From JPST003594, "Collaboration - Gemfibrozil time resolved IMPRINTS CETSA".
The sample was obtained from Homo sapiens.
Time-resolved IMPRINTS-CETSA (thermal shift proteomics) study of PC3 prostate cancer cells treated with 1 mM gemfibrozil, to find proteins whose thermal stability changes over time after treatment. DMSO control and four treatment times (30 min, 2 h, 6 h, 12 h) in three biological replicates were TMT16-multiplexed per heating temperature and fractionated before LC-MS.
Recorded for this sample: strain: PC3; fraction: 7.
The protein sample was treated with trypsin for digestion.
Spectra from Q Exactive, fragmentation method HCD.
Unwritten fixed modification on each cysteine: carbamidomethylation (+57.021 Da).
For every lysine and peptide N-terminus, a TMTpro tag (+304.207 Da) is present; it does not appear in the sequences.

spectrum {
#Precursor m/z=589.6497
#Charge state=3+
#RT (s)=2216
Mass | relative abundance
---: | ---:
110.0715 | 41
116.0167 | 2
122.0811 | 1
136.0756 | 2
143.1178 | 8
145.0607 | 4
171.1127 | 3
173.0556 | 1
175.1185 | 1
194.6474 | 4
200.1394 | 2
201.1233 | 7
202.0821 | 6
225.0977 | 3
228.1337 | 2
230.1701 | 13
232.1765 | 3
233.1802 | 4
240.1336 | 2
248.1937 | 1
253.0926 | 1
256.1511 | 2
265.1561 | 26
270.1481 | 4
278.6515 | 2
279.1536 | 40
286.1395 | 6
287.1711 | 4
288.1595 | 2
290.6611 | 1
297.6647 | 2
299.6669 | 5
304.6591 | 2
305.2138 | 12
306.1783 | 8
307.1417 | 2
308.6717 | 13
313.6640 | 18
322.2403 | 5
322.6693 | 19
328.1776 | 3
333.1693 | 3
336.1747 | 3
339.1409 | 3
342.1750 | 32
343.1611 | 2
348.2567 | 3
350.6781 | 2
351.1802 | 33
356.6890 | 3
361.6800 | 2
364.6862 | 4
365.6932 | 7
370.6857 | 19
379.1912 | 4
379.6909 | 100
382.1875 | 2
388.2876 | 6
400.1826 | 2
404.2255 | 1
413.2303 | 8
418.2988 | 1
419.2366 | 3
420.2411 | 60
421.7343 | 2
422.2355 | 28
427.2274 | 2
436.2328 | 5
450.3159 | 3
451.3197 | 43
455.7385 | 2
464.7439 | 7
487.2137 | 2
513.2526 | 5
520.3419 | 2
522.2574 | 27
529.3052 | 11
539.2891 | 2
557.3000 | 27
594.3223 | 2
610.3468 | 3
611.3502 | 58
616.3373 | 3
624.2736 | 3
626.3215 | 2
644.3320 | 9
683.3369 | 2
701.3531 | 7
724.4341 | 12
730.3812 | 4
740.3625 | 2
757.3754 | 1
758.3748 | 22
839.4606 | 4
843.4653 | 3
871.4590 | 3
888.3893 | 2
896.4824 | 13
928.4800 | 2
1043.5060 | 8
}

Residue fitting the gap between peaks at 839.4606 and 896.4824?
The interval measures 57.0218 and matches glycine (G), residue mass 57.0215.

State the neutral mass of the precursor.
The m/z less the proton mass (1.00728), all multiplied by 3, is 1765.927 Da.

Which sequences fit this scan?
DHSGGIGDICK
Confidence in the match: high
Other possibilities: none found

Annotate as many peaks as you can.
379.69 = b5^2, 420.24 = b1, 611.35 = y2, 451.32 = y1, 110.07 = imm. H, 279.15 = b2^2, 351.18 = b4^2, 342.18 = b4-H2O^2, 522.26 = b8^2, 557.30 = b2, 758.37 = b5, 322.67 = b3^2, 370.69 = b5-H2O^2, 313.66 = b3-H2O^2, 896.48 = y5, 724.43 = y3, 305.21 = cleaved tag, 529.31 = a2, 644.33 = b3, 143.12 = int. GI-CO, 306.18 = y2^2, 1043.51 = b8, 464.74 = b7^2, 701.35 = b4, 286.14 = int. IGD, 202.08 = int. SGG, 513.25 = b8-H2O^2, 436.23 = b6^2, 730.38 = a5, 270.15 = b2-H2O^2, 839.46 = y4, 145.06 = int. SG, 616.34 = a3, 171.11 = int. GI, 339.14 = int. HSGG, 843.47 = a6, 225.10 = int. HS, 871.46 = b6, 594.32 = y2-NH3, 297.66 = y2-NH3^2, 228.13 = int. GGI, 343.16 = int. GIGD, 455.74 = b7-H2O^2, 740.36 = b5-H2O, 427.23 = b6-H2O^2, 539.29 = b2-H2O, 626.32 = b3-H2O, 928.48 = b7, 683.34 = b4-H2O, 173.06 = int. GD

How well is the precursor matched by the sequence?
The deviation from the calculated m/z of 589.6499 is -0.3 ppm.